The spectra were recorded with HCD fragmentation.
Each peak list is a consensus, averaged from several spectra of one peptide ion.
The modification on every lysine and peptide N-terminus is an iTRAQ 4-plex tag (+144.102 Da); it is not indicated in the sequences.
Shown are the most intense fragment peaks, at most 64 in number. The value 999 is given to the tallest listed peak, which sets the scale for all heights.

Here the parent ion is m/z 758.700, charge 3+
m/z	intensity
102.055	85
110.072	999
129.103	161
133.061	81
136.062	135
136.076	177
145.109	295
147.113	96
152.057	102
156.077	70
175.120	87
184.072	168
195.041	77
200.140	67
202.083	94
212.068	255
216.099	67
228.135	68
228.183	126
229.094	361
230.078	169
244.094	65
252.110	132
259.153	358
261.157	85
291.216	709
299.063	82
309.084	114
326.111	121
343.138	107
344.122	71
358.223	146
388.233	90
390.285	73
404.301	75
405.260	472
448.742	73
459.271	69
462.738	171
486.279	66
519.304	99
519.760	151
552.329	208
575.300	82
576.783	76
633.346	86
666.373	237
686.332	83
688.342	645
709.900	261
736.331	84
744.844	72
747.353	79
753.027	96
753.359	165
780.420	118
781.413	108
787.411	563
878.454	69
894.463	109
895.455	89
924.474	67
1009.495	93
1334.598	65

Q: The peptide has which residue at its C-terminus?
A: K = lysine.

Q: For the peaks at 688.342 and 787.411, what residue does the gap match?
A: The observed gap, 99.069, agrees with the residue mass of valine (V), 99.068.

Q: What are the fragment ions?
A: Imm-H at 110.072, whole tag at 145.109, internal DN-CO at 202.083, internal NN at 229.094, internal DN at 230.078, internal HN at 252.110, b_1 at 259.153, y_1 at 291.216, internal NNN at 343.138, b_2 at 358.223, y_2-NH3 at 388.233, y_2 at 405.260, b_3 at 459.271, b_7^2 at 462.738, b_8^2 at 519.760, y_3 at 552.329, b_9^2 at 576.783, y_4 at 666.373, b_5 at 688.342, p-NH3^3 at 753.027, p-NH3^3 isotope at 753.359, y_5 at 780.420, y_5 isotope at 781.413, b_6 at 787.411, y_6 at 894.463, y_6 isotope at 895.455, b_7 at 924.474

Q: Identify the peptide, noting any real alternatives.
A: NVTDNVHNNNNNNNFNK
Posterior probability: 0.99